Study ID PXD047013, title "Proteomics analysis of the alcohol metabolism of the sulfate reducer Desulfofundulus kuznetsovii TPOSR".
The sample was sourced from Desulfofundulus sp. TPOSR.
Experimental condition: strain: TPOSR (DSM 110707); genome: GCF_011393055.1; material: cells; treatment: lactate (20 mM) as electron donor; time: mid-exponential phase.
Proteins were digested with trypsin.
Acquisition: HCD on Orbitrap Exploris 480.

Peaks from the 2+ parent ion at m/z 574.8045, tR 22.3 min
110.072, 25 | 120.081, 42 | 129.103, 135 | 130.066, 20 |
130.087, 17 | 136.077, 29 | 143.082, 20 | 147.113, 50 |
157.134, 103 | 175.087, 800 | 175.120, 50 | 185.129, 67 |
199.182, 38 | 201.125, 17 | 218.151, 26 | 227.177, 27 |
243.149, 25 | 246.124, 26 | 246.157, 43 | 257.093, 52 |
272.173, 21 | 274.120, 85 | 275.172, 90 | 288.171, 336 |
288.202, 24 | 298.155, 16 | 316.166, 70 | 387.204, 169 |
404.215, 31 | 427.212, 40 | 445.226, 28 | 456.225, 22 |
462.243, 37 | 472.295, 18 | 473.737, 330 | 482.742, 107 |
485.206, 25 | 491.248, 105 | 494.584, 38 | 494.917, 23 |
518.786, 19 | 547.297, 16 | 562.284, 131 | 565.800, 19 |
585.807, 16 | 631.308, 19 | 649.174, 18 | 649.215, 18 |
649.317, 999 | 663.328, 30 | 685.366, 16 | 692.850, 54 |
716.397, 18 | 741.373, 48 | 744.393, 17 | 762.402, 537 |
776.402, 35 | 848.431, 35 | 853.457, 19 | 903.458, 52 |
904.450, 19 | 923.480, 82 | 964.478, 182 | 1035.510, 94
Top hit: LTWVSASEGAK, probability 0.99
Elemental formula: C51H81N13O17
Error: +6.2 ppm
Intensity explained: 34%
Protein match: Hydrogenase iron-sulfur subunit (GFC01_12480, A0A6N7ISD5)
Precursor neutral mass: 1147.594 Da
Residues whose order the peaks leave open: T2-V4
What each peak is: y1-H2O (129.103), y1-NH3 (130.087), y1 (147.113), y2-NH3 (201.125), y2 (218.151), y5++ (246.124), y3 (275.172), internal-TWV (387.204), y4 (404.215), y5 (491.248), y6 (562.284), prec-H2O++ (565.800), y7-H2O (631.308), y7 (649.317), y10 (1035.510)